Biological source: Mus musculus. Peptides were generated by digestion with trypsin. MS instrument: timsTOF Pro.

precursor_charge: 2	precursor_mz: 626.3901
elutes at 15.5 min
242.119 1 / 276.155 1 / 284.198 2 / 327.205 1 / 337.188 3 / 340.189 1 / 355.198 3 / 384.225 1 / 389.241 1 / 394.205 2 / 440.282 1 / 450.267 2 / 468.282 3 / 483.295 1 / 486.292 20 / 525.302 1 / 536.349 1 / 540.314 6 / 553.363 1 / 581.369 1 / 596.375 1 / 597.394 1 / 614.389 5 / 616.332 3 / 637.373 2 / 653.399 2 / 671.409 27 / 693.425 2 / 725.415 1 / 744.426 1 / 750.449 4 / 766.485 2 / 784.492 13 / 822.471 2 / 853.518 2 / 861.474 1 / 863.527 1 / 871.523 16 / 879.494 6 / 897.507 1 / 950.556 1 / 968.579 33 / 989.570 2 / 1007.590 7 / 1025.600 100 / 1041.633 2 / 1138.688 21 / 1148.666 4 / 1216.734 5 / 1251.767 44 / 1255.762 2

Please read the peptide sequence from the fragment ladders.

With a charge of 2+, the precursor at m/z 626.3901 amounts to 1250.766 Da as a neutral molecule.

y series read C-terminus first; origin at water plus a proton (19.018):
y2 276.155: +257.137 = a gap that could be E + K, or R + T
y3 389.241: +113.086 = L/I
y4 486.292: +97.051 = P
y5 614.389: +128.097 = K
y6 671.409: +57.020 = G
y7 784.492: +113.083 = L/I
y8 871.523: +87.031 = S
y9 968.579: +97.056 = P
y10 1025.600: +57.021 = G
y11 1138.688: +113.088 = L/I
Taking the last y ion from MH+ leaves 113.08 = L/I

Series: b; read from: N-terminus; start: a proton (1.007):
b 284.198: +283.191 = an unassigned stretch
b 468.282: +184.084 = a gap that could be P + S
b 581.369: +113.087 = L/I
b 766.485: +185.116 = a gap that could be G + K
b 863.527: +97.042 = P
From the last b ion to the whole peptide (MH+ - H2O): 370.24 = an unassigned stretch

Together the steps give LLGPSLGKPL{257.137}, with each open stretch written as its mass. L stands for leucine or isoleucine, which have the same mass.

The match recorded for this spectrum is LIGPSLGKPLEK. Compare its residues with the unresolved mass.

EK weighs 257.138, for the gap of 257.137.
The whole peptide comes to 1250.760 Da, against 1250.766 measured.

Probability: 0.99
Labelled peaks: y2 at 276.155, b3 at 284.198, y6-H2O²⁺ at 327.205, internal PLE at 340.189, internal IGPS at 355.198, y3 at 389.241, b5-H2O at 450.267, b5 at 468.282, internal PSLGK at 483.295, y4 at 486.292, b6 at 581.369, y5-H2O at 596.375, y5 at 614.389, y6-H2O at 653.399, y6 at 671.409, b8 at 766.485, y7 at 784.492, y8-H2O at 853.518, b9 at 863.527, y8 at 871.523, y9-H2O at 950.556, y9 at 968.579, y10-H2O at 1007.590, y10 at 1025.600, y11 at 1138.688, prec at 1251.767